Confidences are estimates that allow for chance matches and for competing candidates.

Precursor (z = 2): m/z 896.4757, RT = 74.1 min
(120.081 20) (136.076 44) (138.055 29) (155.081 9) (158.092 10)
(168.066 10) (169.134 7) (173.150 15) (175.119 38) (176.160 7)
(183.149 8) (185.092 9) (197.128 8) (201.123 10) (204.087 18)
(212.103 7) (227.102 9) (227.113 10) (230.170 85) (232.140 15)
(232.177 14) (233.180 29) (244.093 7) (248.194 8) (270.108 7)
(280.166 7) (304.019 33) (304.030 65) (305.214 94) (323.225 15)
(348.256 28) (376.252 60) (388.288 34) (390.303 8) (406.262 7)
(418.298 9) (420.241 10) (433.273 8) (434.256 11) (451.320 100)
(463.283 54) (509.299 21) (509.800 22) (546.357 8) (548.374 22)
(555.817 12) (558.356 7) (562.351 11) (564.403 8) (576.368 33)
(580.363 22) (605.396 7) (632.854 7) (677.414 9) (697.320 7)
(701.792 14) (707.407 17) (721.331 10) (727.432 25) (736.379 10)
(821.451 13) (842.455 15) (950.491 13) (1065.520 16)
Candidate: (tmtpro)-ASLMNEDFEK(tmtpro)
Confidence: very strong, 99%
Elemental formula: C66[13C]14H128N14[15N]4O25S
Calculated mass: 1790.9370 Da
Share of listed intensity explained: 42%
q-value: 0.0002
Protein's organism: Rattus norvegicus
Observed mass: 1790.937 Da
Peak identities: y1 451.320, y2 580.363, y3 727.432, y4 842.455, b1 376.252, b2 463.283, b3 576.368, b4 707.407, b5 821.451, b6 950.491, b7 1065.520, y2-H2O 562.351, b3-H2O 558.356, a1 348.256, a3 548.374, Imm-F 120.081, tag ion 305.214

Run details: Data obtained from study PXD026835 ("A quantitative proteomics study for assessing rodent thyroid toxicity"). The sample material stems from Rattus norvegicus. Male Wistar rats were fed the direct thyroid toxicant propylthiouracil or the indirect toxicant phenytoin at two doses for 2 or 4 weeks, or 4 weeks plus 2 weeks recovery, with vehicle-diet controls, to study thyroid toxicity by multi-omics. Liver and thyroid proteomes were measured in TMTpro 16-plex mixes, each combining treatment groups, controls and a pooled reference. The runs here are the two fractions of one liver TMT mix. Sample details: strain: Wistar (RjHan:WI), male; material: liver; fraction: 2. Enzymatic digestion was performed using trypsin. Note that the data were acquired on Q Exactive HF with HCD fragmentation.